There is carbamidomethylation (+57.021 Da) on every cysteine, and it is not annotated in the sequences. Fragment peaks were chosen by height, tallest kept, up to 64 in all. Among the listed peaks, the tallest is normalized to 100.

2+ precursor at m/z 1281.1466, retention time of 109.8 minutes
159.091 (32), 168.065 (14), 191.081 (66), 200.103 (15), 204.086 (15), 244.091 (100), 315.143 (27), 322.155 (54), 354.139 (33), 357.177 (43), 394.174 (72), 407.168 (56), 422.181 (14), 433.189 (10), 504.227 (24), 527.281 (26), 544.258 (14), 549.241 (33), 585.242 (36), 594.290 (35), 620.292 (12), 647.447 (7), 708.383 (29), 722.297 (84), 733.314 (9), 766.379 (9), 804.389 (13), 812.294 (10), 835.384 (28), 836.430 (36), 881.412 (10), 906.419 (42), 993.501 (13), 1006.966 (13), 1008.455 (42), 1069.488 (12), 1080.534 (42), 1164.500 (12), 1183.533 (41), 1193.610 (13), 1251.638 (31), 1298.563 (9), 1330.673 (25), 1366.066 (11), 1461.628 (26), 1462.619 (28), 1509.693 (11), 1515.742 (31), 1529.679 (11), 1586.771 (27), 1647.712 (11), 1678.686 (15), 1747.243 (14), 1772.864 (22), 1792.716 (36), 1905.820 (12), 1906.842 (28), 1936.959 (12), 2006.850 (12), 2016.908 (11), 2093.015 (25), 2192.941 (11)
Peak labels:
* 159.091 = imm(W)
* 244.091 = b2
* 315.143 = internal WAG
* 357.177 = b3
* 394.174 = y3
* 527.281 = b5
* 594.290 = y5
* 766.379 = y7
* 993.501 = y9
* 1080.534 = y10
* 1193.610 = y11
* 1330.673 = y12
* 1515.742 = y14
* 1586.771 = y15
* 1772.864 = y16
Suggested sequence: DQILGVYWAGQHLSLNTASISCK, 99%
Precursor mass error: +1.7 ppm
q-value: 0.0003
Source protein: Protein LEG1 homolog (LOC106571352, A0A1S3M9N9)
Residues: 205-227
Precursor neutral mass: 2560.279 Da
Stretches of unproven order: D1-Q2, L4-G5, V6-Y7, G10-Q11, L15-N16, T17-A18, S19-I20, S21-K23
Probable co-eluting peptide: YWGAAAYLQSGNDDHWVIDTDYDNYAIHYSCR/3 at m/z 1280.56, with b3 407.168, y3 422.181, b5 549.241, y4 585.242, y5 722.297, y6 835.384, y7 906.419, y8 1069.488, y9 1183.533, y14 1792.716

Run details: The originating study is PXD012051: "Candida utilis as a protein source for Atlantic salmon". Sample source (organism): Salmo salar. Sample conditions: material: blood plasma. Protein digestion was performed with trypsin. For these measurements the instrument was Q Exactive.